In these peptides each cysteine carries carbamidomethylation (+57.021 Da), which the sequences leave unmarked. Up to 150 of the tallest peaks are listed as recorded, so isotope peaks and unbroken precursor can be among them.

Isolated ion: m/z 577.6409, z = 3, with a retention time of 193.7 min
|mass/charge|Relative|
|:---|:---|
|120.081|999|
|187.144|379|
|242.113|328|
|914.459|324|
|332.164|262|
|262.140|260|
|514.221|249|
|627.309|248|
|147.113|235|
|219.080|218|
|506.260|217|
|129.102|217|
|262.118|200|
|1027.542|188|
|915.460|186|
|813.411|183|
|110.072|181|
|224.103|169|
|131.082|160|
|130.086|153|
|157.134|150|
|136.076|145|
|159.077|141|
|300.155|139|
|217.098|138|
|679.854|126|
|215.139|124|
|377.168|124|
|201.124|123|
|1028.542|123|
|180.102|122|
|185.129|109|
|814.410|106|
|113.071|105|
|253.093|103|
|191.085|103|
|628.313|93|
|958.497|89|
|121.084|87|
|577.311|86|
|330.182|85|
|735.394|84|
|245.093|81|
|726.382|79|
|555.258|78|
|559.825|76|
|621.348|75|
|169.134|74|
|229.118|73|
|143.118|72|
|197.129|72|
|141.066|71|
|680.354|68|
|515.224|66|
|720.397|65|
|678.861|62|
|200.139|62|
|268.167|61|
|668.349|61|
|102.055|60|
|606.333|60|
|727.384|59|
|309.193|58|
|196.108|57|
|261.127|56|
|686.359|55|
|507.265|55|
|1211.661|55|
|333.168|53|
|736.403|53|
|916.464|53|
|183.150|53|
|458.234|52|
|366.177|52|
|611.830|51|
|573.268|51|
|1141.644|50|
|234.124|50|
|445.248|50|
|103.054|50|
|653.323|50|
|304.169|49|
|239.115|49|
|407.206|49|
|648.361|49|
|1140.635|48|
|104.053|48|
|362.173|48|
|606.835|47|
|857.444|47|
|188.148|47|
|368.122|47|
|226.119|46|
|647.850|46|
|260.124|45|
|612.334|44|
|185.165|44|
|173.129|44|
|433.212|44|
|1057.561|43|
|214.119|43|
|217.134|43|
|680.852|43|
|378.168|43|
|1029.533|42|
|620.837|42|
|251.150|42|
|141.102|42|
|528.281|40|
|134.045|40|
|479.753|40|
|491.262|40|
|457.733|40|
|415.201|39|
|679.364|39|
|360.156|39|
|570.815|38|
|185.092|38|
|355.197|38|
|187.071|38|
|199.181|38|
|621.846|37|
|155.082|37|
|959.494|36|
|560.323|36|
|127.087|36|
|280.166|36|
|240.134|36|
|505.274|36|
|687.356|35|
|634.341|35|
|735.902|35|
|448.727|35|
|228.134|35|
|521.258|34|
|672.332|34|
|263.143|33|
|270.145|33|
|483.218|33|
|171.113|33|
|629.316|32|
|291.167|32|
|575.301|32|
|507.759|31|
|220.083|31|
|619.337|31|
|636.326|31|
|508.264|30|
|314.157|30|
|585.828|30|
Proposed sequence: GTTIM[+15.9949]ALLTSVLHDDK
Certainty: firm
Formula: C74H127N19O26S | Bond coverage: 14 of 15 | From protein: Cytochrome P450 2C8 (CYP2C8, P10632) | Position in protein: 384-399 | Protein's organism: Homo sapiens | Neutral mass: 1729.901 Da | Residues the ladder does not order: G1-T2
Labelled peaks: b(3)-H2O+ 242.113, y(8)+ 914.459, internal IM[+15.9949]A 332.164, y(2)+ 262.140, y(4)+ 514.221, y(5)+ 627.309, y(1)+ 147.113, y(1)-H2O+ 129.102, y(9)+ 1027.542, y(8)+ iso1 915.460, y(7)+ 813.411, immonium H 110.072, a(2)+ 131.082, y(1)-NH3+ 130.086, b(2)+ 159.077, y(12)++ 679.854, y(3)+ 377.168, y(9)+ iso1 1028.542, y(7)+ iso1 814.410, y(5)+ iso1 628.313, b(14)++ 735.394, y(6)+ 726.382, b(2)-H2O+ 141.066, y(12)++ iso1 680.354, y(4)+ iso1 515.224, y(11)++ 606.333, y(6)+ iso1 727.384, b(7)-H2O+ 686.359, y(11)+ 1211.661, internal IM[+15.9949]A iso1 333.168, b(14)++ iso2 736.403, y(8)+ iso2 916.464, internal LHD 366.177, b(6)-H2O+ 573.268, y(10)+ iso1 1141.644, internal IM[+15.9949]AL 445.248, y(7)++ 407.206, y(10)+ 1140.635, immonium M 104.053, internal TIM[+15.9949] 362.173, y(11)++ iso1 606.835, internal HDD 368.122, y(12)-CH4SO++ 647.850, b(3)+ 260.124, internal TIM[+15.9949]A 433.212, y(12)++ iso2 680.852, y(3)+ iso1 378.168, y(13)+++ 491.262, y(8)++ 457.733, y(10)++ 570.815, b(4)-H2O+ 355.197, y(9)-H2O++ 505.274, b(7)-H2O+ iso1 687.356, b(14)++ iso1 735.902, y(8)-H2O++ 448.727, y(2)+ iso1 263.143, y(5)+ iso2 629.316, y(5)++ 314.157

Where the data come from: The sample was prepared from Homo sapiens. Experimental condition: method: Q Exactive, LC-MS/MS. The peptides result from digestion with trypsin. Fragment ions were generated by HCD.